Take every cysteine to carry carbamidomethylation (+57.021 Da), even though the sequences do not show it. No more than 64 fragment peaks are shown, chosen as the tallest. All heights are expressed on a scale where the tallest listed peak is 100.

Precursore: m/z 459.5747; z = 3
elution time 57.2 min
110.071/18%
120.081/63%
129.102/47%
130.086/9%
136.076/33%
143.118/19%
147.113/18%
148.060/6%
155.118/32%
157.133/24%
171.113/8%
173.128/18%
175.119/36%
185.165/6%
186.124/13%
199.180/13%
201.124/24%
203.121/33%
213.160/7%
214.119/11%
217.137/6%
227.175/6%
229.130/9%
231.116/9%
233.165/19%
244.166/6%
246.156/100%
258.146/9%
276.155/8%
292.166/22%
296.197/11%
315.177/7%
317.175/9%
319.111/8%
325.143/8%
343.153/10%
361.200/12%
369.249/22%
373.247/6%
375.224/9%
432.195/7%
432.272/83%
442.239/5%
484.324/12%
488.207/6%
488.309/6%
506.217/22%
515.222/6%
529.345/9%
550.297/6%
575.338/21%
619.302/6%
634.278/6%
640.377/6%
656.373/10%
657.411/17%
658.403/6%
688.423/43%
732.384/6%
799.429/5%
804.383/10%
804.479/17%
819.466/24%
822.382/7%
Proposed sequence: GLVGSIEAADAM[+15.9949]VK
Confidence: 0.60
Lower-ranked matches: none close
Observed mass: 1375.702 Da
What each peak is:
y1 147.113
b2 171.113
b7 656.373
y1-H2O 129.102
y1-NH3 130.086
a2 143.118

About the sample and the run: Protein cleavage by trypsin. Mass spectrometer used: Orbitrap Exploris 480.